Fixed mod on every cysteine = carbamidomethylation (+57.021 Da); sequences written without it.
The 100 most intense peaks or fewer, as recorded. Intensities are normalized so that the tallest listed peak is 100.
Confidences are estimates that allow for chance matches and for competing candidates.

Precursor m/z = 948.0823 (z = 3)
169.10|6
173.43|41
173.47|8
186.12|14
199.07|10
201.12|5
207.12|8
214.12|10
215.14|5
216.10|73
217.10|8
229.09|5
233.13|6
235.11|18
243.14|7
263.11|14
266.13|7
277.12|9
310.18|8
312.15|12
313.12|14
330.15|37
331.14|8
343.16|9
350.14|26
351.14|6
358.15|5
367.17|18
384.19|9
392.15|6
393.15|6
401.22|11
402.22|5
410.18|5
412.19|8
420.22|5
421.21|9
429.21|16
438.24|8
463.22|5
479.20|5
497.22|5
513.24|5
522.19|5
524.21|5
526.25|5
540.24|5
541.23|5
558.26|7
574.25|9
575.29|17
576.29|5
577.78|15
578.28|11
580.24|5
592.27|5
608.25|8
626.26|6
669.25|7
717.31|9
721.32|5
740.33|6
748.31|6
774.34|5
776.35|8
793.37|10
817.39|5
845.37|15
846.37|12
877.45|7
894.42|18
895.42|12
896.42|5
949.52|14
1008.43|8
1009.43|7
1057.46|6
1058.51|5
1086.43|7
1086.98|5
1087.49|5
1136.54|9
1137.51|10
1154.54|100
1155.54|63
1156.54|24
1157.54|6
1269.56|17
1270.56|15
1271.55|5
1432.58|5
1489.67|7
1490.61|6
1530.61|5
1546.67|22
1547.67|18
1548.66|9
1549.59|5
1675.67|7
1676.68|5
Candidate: TNNVELSFDFEGGYDPYTW[Dioxidation]HQYK (0.90)
Calculated mass: 2841.2195 Da | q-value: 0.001 | From protein: Major outer membrane protein (HMPREF0397_1003, D5RCR8) | Residues: 280-302 | Organism: Fusobacterium nucleatum | Precursor neutral mass: 2841.225 Da | Order not shown by the fragments: T1-N2, E5-L6, S7-E11, G13-Y14, Y22-K23
Annotation: 186.12 NV-CO internal; 199.07 b2-NH3; 201.12 LS internal; 207.12 SF-CO internal; 214.12 NV internal; 215.14 EL-CO internal; 216.10 b2; 217.10 b2 13C; 229.09 NN internal; 235.11 SF internal; 243.14 EL internal; 263.11 FD internal; 266.13 HQ internal; 277.12 FE internal; 310.18 y2; 313.12 b3-NH3; 330.15 b3; 343.16 NVE internal; 350.14 SFD internal; 351.14 SFD internal 13C; 392.15 DFE internal; 393.15 GGYD internal; 401.22 a4; 402.22 a4 13C; 410.18 FDF internal; 412.19 b4-NH3; 421.21 y3-NH3; 429.21 b4; 438.24 y3; 463.22 LSFD internal; 540.24 b5-H2O; 541.23 b5-NH3; 558.26 y4-NH3; 575.29 y4; 577.78 y8^2+; 578.28 y8^2+ 13C; 776.35 y5-NH3; 793.37 y5; 845.37 PYTW[Dioxidation]HQ internal; 846.37 PYTW[Dioxidation]HQ internal 13C; 894.42 y6; 895.42 y6 13C; 896.42 y6 13C2; 1057.46 y7; 1086.43 y17^2+; 1136.54 y8-H2O; 1137.51 y8-NH3; 1154.54 y8; 1155.54 y8 13C; 1156.54 y8 13C2; 1157.54 y8 13C3; 1269.56 y9; 1270.56 y9 13C; 1271.55 y9 13C2; 1489.67 y11; 1546.67 y12; 1547.67 y12 13C; 1548.66 y12 13C2

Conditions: Source organism: Fusobacterium nucleatum subsp. nucleatum ATCC 23726. Conditions of this sample: strain: ATCC 23726. The protease used was trypsin. Data were collected with HCD fragmentation on Orbitrap Fusion.